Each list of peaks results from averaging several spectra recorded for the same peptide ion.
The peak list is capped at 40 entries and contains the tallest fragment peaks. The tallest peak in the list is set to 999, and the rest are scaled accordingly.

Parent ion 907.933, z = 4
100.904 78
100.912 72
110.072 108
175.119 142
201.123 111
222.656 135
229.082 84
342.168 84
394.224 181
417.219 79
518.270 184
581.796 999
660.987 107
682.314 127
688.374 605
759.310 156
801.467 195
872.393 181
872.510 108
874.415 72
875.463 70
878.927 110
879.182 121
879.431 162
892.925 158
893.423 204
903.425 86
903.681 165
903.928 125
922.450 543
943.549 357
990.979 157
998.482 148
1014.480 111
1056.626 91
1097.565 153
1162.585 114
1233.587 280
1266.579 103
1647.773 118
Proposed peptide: DLVGERDNVVFSC[Carbamidomethyl]GVHPLN[Deamidated]QNDPYDVEDLRR
Assignment confidence: possible
Runners-up: DLVGERDNVVFSC[Carbamidomethyl]GVHPLNQN[Deamidated]DPYDVEDLRR [possible]
The doubt is over which residue is modified.
Fragment annotation (top candidate): 175.119 -> y1 +R, 222.656 -> y3++ +LR, 688.374 -> y5 +ED, 394.224 -> y6++ +V, 1162.585 -> y9 +PYD, 581.796 -> y9++, 874.415 -> y14++, 1266.579 -> y21++, 879.182 -> y30++++, 998.482 -> b9, 1097.565 -> b10 +V, 1647.773 -> b15, 892.925 -> b16++ +H, 201.123 -> a2, 903.425 -> precursor-H2O++++, 903.681 -> precursor-NH3++++, 110.072 -> imm(H), 879.431 -> y30++++ isotope, 893.423 -> b16++ isotope, 903.928 -> precursor-NH3++++ isotope

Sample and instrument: organism=Escherichia coli. The technique used to fragment the peptides was HCD.